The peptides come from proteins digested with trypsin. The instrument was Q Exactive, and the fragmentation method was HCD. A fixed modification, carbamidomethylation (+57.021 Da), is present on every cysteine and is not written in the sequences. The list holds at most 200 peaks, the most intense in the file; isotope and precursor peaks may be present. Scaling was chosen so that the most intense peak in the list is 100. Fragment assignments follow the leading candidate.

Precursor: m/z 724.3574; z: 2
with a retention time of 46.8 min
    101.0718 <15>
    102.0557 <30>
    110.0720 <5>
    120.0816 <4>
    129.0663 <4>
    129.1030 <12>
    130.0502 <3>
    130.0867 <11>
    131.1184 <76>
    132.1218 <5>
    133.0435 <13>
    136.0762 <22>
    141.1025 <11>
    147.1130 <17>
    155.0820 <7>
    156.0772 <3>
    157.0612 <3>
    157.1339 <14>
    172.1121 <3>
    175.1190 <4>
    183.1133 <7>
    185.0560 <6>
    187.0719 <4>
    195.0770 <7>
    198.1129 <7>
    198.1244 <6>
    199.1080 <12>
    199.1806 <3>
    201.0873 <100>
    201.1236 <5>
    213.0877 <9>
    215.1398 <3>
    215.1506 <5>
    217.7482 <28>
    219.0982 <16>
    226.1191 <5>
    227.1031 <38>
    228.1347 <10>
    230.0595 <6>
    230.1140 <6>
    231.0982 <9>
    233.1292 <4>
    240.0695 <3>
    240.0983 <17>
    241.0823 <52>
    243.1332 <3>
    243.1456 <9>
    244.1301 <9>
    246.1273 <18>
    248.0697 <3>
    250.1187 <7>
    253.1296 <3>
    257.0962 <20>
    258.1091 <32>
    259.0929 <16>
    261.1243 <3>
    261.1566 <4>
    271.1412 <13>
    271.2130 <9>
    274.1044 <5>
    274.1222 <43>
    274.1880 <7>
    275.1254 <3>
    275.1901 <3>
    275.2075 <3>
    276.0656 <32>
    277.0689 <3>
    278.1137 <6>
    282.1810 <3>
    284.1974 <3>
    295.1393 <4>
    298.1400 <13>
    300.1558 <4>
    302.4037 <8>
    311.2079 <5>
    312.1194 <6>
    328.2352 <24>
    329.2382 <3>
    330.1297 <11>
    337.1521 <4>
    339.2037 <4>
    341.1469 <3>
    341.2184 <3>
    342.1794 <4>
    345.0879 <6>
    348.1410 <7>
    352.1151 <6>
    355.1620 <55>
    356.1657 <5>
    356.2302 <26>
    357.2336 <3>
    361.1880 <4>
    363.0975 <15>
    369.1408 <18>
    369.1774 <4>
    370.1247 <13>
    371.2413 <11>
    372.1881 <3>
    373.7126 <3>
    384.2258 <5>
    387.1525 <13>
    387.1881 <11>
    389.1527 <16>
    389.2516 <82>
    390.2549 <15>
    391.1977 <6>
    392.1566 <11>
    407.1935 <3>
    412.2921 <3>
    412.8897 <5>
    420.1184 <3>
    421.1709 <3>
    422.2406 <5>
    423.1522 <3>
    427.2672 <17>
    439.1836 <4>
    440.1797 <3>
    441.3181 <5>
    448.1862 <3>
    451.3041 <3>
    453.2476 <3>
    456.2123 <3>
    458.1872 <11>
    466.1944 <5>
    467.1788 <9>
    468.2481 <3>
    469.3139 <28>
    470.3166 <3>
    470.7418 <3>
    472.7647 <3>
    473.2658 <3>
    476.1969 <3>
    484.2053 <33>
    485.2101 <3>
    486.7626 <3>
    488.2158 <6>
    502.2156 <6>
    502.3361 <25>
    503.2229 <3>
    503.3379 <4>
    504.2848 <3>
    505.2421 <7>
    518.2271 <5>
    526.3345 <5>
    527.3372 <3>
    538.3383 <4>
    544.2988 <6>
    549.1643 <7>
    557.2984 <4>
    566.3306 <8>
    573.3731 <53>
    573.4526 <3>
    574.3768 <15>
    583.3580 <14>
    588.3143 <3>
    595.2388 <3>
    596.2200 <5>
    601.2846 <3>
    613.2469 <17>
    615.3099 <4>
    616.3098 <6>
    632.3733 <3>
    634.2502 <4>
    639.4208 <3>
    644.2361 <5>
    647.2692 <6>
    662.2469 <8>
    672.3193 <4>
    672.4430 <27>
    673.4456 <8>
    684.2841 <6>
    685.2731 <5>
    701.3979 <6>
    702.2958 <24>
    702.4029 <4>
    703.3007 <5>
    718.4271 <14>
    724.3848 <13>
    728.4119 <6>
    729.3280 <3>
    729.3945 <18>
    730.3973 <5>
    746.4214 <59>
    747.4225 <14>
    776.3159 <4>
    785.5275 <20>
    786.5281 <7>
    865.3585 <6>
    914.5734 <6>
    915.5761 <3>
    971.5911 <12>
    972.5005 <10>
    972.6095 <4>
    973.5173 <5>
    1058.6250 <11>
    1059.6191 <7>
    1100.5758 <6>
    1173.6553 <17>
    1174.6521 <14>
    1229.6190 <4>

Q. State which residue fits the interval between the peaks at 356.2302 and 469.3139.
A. Gap of 113.0837 observed, consistent with residue mass 113.0841 for leucine or isoleucine (L/I).

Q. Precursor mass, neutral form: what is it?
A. Neutral mass: 1446.700 Da; formula: (m/z − 1.00728) × 2.

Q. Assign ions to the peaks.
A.
101.0718 Imm-Q
102.0557 Imm-E
136.0762 Imm-Y
201.0873 y2-H2O
215.1506 a1
219.0982 y2
328.2352 a2
329.2382 a2 isotope
330.1297 y3-H2O
337.1521 int PEQ-H2O
339.2037 b2-NH3
341.2184 int ILN
348.1410 y3
355.1620 int PEQ
356.1657 int PEQ isotope
356.2302 b2
357.2336 b2 isotope
369.1408 int EQE-H2O
373.7126 b5++
387.1525 int EQE
391.1977 int LNY
422.2406 b6++
441.3181 a3
451.3041 b3-H2O
458.1872 y4-H2O
469.3139 b3
470.3166 b3 isotope
476.1969 y4
484.2053 int PEQE
485.2101 int PEQE isotope
486.7626 b7++
504.2848 int ILNY
518.2271 int YPEQ
566.3306 b4-NH3
583.3580 b4
613.2469 int PEQEE
615.3099 b9++
684.2841 y6-H2O
685.2731 y6-NH3
702.2958 y6
703.3007 y6 isotope
718.4271 a5
728.4119 b5-H2O
729.3945 b5-NH3
730.3973 b5-NH3 isotope
746.4214 b5
747.4225 b5 isotope
865.3585 y7
1100.5758 b8
1229.6190 b9

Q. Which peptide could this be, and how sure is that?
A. K[+114.0429]ILNYPEQEEA
Confidence: 99%
Other possibilities: n/a

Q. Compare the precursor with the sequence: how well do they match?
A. With a calculated m/z of 724.3568, the error comes to +0.8 ppm.